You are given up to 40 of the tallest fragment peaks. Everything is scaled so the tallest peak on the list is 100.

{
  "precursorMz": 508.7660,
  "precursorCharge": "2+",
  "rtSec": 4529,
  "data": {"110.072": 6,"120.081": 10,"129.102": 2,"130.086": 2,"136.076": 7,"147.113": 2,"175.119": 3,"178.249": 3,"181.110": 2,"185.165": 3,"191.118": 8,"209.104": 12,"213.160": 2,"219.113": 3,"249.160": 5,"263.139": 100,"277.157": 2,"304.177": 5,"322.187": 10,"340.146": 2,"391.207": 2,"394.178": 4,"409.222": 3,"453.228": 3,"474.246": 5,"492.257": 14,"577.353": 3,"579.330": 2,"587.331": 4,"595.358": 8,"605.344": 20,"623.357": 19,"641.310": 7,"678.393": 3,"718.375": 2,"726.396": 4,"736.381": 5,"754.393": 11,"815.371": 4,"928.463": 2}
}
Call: HAISTIMPF
Confidence in the match: confident, 99%
Modifications: none
Molecular formula: C47H73N11O12S
Precursor mass error: +1.3 ppm
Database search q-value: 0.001
Protein match: RNA-binding protein Hfq (hfq, Q2RJF9)
Observed mass: 1015.517 Da
Termini: one end was not made by the enzyme
Order not shown by the fragments: H1-A2, T5-I6, P8-F9
Assigned peaks:
ion	m/z
y(2)	263.139
b(6)-H2O	605.344
b(6)	623.357
b(5)-H2O	492.257
b(2)	209.104
b(7)	754.393
b(3)	322.187
F immonium	120.081
a(6)	595.358
H immonium	110.072
b(7)-H2O	736.381
b(3)-H2O	304.177
y(3)	394.178
a(7)	726.396
b(4)	409.222
a(2)	181.110
b(4)-H2O	391.207

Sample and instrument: Sampled organism(s): Moorella thermoacetica ATCC 39073. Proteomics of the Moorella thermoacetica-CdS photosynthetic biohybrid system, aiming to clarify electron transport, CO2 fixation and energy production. Sample conditions: strain: ATCC 39073. The sample was digested using trypsin. The instrument was Orbitrap Fusion Lumos, and the fragmentation method was HCD.